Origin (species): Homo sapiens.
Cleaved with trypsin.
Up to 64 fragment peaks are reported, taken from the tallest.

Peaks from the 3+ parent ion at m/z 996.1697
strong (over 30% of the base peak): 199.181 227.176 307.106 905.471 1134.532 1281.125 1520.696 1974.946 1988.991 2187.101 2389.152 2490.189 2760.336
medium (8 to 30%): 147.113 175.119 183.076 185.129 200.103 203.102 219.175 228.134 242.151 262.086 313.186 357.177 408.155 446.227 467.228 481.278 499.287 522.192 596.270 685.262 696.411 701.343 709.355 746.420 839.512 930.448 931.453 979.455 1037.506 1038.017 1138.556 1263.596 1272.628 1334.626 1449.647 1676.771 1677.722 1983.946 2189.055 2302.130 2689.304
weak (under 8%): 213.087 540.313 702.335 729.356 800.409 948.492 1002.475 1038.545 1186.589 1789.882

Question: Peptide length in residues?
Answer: The peptide is 28 residues long.

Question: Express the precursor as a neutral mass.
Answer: 2985.487 Da, from (m/z − 1.00728) × 3.

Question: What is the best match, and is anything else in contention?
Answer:
* ILAQATSDLVNAIK[+27.9949]ADAEGESDLENSRK [high]

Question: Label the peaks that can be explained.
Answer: y1 at 147.113; y6 at 746.420; y8 at 948.492; y10 at 1134.532; y11 at 1263.596; y12 at 1334.626; y13 at 1449.647; y14 at 1520.696; y15 at 1676.771; y16 at 1789.882; y18 at 1974.946; y19++ at 1037.506; y20 at 2187.101; y21 at 2302.130; y22 at 2389.152; y23 at 2490.189; y24++ at 1281.125; y25 at 2689.304; y26 at 2760.336; b2 at 227.176; b8 at 800.409; y8-NH3 at 931.453; y18-NH3++ at 979.455; y24-NH3++ at 1272.628; a2 at 199.181; int LA at 185.129; int AQ at 200.103; int K[+27.9949]A at 228.134; int LAQ at 313.186; int LEN at 357.177; y19++ 13C at 1038.017

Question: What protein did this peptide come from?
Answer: Talin-1 (TLN1, Q9Y490), residues 828 to 855.

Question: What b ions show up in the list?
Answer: b2 and b8.

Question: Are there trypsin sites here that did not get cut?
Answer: Yes; the enzyme missed 1, after R27.

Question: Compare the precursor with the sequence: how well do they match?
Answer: The m/z calculates to 996.1703, so the error is -0.6 ppm.